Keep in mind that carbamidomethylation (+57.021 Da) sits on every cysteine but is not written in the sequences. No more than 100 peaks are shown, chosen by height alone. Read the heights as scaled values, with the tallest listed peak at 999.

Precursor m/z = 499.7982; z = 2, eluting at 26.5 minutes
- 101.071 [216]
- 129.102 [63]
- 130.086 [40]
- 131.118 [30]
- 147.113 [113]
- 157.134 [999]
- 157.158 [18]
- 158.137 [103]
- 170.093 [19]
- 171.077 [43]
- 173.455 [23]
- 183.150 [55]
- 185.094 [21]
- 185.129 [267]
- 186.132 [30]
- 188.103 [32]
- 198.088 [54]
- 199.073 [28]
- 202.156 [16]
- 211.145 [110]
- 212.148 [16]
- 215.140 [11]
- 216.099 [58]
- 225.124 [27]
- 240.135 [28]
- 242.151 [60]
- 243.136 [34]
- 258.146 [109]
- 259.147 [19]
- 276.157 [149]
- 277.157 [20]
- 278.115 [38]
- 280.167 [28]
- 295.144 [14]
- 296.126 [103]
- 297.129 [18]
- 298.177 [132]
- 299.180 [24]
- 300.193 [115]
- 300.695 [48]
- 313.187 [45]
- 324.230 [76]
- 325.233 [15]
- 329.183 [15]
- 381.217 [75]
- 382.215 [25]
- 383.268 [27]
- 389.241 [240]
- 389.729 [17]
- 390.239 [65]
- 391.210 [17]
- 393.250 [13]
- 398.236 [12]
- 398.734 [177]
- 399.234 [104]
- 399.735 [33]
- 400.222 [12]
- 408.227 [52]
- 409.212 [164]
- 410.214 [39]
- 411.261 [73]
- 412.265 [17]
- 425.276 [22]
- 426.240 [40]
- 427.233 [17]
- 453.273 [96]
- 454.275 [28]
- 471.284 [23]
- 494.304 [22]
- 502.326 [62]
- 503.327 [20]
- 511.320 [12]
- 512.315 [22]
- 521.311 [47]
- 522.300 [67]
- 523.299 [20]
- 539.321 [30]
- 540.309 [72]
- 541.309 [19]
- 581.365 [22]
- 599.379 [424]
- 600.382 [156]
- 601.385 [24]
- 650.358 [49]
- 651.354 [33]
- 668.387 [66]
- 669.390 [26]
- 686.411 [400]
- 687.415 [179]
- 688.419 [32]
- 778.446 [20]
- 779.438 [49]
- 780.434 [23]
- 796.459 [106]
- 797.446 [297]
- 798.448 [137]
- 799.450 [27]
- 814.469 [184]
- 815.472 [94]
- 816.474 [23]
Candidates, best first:
#1 ALQSPLLEK - firm
Modified residues: none | Theoretical neutral mass: 997.5808 Da | Cleavages seen: 7 of 8 | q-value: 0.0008 | Source protein: Cell division protein FtsZ (ftsZ, D5RBA6) | Position in protein: 241-249
Peak annotations: 147.113 is y1 | 276.157 is y2 | 389.241 is y3 | 502.326 is y4 | 599.379 is y5 | 300.193 is y5++ | 686.411 is y6 | 814.469 is y7 | 185.129 is b2 | 313.187 is b3 | 400.222 is b4 | 129.102 is y1-H2O | 130.086 is y1-NH3 | 258.146 is y2-H2O | 581.365 is y5-H2O | 796.459 is y7-H2O | 797.446 is y7-NH3 | 398.734 is y7-H2O++ | 157.134 is a2 | 183.150 is PL-CO internal | 185.094 is SP internal | 188.103 is QS-CO internal | 198.088 is QS-H2O internal | 211.145 is PL internal | 215.140 is LE-CO internal | 216.099 is QS internal | 225.124 is LE-H2O internal | 242.151 is LQ internal | 243.136 is LE internal | 280.167 is SPL-H2O internal | 298.177 is SPL internal | 324.230 is PLL internal | 329.183 is LQS internal | 411.261 is SPLL internal | 453.273 is PLLE internal | 101.071 is immonium Q | 158.137 is a2 isotope | 186.132 is b2 isotope | 212.148 is PL internal isotope | 259.147 is y2-H2O isotope | 277.157 is y2 isotope | 299.180 is SPL internal isotope | 300.695 is y5++ isotope | 325.233 is PLL internal isotope | 399.234 is y7-H2O++ isotope | 399.735 is y7-H2O++ 2nd isotope | 412.265 is SPLL internal isotope | 454.275 is PLLE internal isotope | 503.327 is y4 isotope | 600.382 is y5 isotope | 601.385 is y5 2nd isotope | 687.415 is y6 isotope | 688.419 is y6 2nd isotope | 798.448 is y7-NH3 isotope | 799.450 is y7-NH3 2nd isotope | 815.472 is y7 isotope | 816.474 is y7 2nd isotope

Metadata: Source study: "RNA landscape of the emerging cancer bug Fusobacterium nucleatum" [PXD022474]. The sample was prepared from Fusobacterium nucleatum subsp. nucleatum ATCC 23726. Sample conditions: strain: ATCC 23726. Enzyme: trypsin. Fragmentation by HCD; spectra measured on Orbitrap Fusion.